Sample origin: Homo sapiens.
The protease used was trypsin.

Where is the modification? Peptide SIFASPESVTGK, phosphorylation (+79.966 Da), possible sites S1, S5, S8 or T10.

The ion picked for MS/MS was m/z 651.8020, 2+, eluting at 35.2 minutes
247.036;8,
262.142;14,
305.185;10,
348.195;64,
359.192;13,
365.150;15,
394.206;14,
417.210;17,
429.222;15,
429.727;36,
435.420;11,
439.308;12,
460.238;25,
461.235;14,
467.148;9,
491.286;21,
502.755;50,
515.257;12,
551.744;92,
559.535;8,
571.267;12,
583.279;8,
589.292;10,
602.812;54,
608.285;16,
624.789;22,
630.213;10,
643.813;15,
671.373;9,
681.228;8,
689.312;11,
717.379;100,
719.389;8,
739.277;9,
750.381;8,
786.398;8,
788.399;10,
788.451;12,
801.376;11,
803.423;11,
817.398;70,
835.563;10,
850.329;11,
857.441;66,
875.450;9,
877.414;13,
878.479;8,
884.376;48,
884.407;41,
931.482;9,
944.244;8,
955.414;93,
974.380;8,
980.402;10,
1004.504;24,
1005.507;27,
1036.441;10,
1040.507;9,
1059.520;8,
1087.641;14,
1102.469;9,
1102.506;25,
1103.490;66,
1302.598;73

The site of modification is S5; the peptide is SIFAS[Phospho]PESVTGK. The assignment to S5 agrees with y7++ at 359.192, y5+ at 491.286 and y7+ at 717.379, while the assignment to S8 does not. b3+ at 348.195, y10++ at 551.744 and y9+ at 955.414: consistent with S5, not with S1. S5 accounts for y7++ at 359.192, y5+ at 491.286 and y7+ at 717.379, which T10 cannot do.

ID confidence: high, 99%
Peak labels:
  305.19 y3+
  491.29 y5+
  717.38 y7+
  359.19 y7++
  884.38 y8+
  955.41 y9+
  1102.47 y10+
  551.74 y10++
  608.29 y11++
  348.20 b3+
  786.40 y8-H3PO4+
  857.44 y9-H3PO4+
  429.22 y9-H3PO4++
  1004.50 y10-H3PO4+
  502.76 y10-H3PO4++
  801.38 b8-H3PO4+
  980.40 b9-H2O+
  602.81 prec-H3PO4++
  1302.60 prec+
  1005.51 y10-H3PO4+ M+1